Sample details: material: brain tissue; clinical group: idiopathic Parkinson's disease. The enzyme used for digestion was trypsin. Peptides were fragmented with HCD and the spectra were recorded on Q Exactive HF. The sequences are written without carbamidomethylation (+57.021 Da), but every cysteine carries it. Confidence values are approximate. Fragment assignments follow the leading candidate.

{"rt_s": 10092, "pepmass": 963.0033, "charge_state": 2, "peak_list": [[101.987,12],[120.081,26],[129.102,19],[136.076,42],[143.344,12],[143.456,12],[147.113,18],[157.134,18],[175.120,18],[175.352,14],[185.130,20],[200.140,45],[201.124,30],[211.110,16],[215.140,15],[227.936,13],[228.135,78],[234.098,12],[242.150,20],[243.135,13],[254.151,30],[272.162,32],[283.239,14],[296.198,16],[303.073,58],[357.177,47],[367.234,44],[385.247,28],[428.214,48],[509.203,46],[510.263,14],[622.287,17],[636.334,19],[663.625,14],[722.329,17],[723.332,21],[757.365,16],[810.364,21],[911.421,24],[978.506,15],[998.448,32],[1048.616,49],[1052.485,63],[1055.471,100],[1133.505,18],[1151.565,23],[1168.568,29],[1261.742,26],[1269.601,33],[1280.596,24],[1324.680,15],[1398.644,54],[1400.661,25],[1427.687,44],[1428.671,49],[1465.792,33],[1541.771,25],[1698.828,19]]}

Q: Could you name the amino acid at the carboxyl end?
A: Lysine, symbol K.

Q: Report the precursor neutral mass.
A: First m/z − 1.00728, then × 2: 1923.992 Da.

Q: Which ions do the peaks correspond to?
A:
- y1+, 147.113
- y5+, 636.334
- y9+, 1052.485
- y10+, 1151.565
- y11+, 1280.596
- y12+, 1427.687
- b2+, 185.130
- b3+, 272.162
- b4+, 385.247
- y1-H2O+, 129.102
- b3-H2O+, 254.151
- b4-H2O+, 367.234
- a2+, 157.134
- imm F, 120.081

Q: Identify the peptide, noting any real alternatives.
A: ALSILFEVGTEENLDFK, probability 99%
Probably mixed in: NLEAVETLGSTSTICSDK/2 at m/z 962.97, with b2+ 228.135, b3+ 357.177, b4+ 428.214, y4+ 509.203, y5+ 622.287, y7+ 810.364, y8+ 911.421, y9+ 998.448, y10+ 1055.471, y12+ 1269.601, y13+ 1398.644